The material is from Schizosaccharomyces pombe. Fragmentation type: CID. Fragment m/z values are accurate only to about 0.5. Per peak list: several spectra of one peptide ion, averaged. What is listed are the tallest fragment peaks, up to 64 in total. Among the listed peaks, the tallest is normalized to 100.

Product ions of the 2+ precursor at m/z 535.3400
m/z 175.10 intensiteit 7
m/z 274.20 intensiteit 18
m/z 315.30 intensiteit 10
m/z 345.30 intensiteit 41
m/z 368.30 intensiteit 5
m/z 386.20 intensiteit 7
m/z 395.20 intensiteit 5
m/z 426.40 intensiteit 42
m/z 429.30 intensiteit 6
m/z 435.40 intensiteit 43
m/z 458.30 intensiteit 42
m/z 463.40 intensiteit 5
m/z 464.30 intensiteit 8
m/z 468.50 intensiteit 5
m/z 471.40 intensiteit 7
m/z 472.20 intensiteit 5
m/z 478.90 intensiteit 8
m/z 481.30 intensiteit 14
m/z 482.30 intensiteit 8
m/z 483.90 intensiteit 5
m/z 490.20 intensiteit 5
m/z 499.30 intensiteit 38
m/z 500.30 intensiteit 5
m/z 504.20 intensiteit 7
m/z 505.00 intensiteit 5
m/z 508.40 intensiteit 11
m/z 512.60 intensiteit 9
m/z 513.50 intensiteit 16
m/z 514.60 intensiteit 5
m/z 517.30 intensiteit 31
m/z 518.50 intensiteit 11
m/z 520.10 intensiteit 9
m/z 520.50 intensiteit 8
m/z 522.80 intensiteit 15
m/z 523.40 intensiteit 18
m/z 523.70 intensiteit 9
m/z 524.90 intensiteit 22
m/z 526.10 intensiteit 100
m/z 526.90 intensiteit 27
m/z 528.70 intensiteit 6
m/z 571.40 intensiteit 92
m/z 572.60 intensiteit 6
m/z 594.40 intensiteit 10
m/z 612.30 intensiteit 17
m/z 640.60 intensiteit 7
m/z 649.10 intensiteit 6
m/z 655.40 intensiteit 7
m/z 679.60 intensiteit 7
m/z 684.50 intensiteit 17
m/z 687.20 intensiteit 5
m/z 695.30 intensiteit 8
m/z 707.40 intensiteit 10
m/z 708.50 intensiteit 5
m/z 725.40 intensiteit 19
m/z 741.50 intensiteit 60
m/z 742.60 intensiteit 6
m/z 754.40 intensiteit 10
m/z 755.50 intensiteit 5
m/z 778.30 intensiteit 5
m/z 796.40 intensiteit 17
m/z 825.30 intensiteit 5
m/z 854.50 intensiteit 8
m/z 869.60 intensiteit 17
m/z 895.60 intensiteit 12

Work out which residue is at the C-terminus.
Arginine (R)

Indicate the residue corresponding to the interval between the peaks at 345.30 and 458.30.
It works out to 113.00, which fits leucine or isoleucine (L/I) (residue mass 113.08).

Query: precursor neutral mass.
Subtract 1.00728 from the m/z and multiply the result by 2: 1068.665 Da.

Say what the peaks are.
175.10 (y1); 274.20 (y2); 345.30 (y3); 368.30 (b4-H2O); 386.20 (b4); 435.40 (y8++); 458.30 (y4); 471.40 (a5); 478.90 (y9++); 481.30 (b5-H2O); 499.30 (b5); 500.30 (b5 13C); 526.10 (parent-H2O++); 571.40 (y5); 572.60 (y5 13C); 594.40 (b6-H2O); 612.30 (b6); 684.50 (y6); 707.40 (b7-H2O); 725.40 (b7); 741.50 (y7); 742.60 (y7 13C); 796.40 (b8); 869.60 (y8); 895.60 (b9)

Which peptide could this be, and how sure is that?
LSQGIILAVR
Probability correct: 99%
Close rivals: n/a